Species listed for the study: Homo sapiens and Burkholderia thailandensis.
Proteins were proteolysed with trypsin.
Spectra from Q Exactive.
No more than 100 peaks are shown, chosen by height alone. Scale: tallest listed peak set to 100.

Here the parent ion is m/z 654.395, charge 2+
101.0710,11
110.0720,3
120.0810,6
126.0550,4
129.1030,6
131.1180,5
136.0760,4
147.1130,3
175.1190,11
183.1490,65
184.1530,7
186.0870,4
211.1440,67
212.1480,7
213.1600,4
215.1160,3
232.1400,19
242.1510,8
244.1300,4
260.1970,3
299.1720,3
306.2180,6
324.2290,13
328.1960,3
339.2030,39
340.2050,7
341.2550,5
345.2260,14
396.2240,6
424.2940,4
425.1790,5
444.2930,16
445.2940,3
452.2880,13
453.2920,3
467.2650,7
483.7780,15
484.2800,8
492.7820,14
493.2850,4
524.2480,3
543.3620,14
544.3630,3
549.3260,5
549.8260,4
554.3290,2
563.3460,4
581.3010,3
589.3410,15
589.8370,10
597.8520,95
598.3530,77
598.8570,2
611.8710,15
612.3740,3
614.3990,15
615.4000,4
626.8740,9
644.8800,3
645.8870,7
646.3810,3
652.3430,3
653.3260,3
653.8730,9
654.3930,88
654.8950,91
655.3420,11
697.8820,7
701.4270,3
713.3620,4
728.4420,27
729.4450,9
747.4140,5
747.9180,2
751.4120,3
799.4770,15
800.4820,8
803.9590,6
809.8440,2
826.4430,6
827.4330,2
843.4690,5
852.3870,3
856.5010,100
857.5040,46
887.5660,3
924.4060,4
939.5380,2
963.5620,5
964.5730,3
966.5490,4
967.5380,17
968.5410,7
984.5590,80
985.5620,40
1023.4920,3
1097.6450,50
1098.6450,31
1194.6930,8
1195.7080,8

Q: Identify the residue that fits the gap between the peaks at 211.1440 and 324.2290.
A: The residue mass of leucine or isoleucine (L/I) is 113.0841, which matches the gap of 113.0850.

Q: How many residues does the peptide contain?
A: Residue count: 13.

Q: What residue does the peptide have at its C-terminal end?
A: Arginine (R).

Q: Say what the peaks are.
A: 101.0710 imm Q, 175.1190 y1, 183.1490 a2, 184.1530 a2 iso1, 186.0870 QG internal, 211.1440 b2, 212.1480 b2 iso1, 213.1600 VI internal, 215.1160 y2-NH3, 232.1400 y2, 242.1510 LQ internal, 299.1720 LQG internal, 306.2180 b3-H2O, 324.2290 b3, 328.1960 y3-NH3, 339.2030 PLQ internal, 340.2050 PLQ internal iso1, 345.2260 y3, 396.2240 PLQG internal, 424.2940 a4, 444.2930 y4, 445.2940 y4 iso1, 452.2880 b4, 453.2920 b4 iso1, 467.2650 PLQGA internal, 492.7820 y10++, 493.2850 y10++ iso1, 543.3620 y5, 544.3630 y5 iso1, 549.3260 y11++, 549.8260 y11++ iso1, 581.3010 PLQGAN internal, 589.3410 y12-NH3++, 589.8370 y12-NH3++ iso1, 597.8520 y12++, 598.3530 y12++ iso1, 598.8570 y12++ iso2, 614.3990 y6, 615.4000 y6 iso1, 645.8870 precursor-NH3++, 654.3930 precursor++, 654.8950 precursor++ iso1, 728.4420 y7, 729.4450 y7 iso1, 747.4140 b8-H2O, 799.4770 y8, 800.4820 y8 iso1, 856.5010 y9, 857.5040 y9 iso1, 963.5620 b10, 964.5730 b10 iso1, 967.5380 y10-NH3, 968.5410 y10-NH3 iso1, 984.5590 y10, 985.5620 y10 iso1, 1097.6450 y11, 1098.6450 y11 iso1, 1194.6930 y12

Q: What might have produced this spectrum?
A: IPLQGANAVVIGR
Confidence in the match: confident, 99%
Could also be: none

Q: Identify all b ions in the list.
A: b2, b3, b4 and b10.

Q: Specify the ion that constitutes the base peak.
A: The m/z 856.5010 peak is y9, meaning the last 9 residues (GANAVVIGR), charge 1+.

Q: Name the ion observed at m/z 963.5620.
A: The m/z 963.5620 peak is b10, meaning the first 10 residues (IPLQGANAVV), charge 1+.

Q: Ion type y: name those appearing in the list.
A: y1, y2, y3, y4, y5, y6, y7, y8, y9, y10, y11 and y12.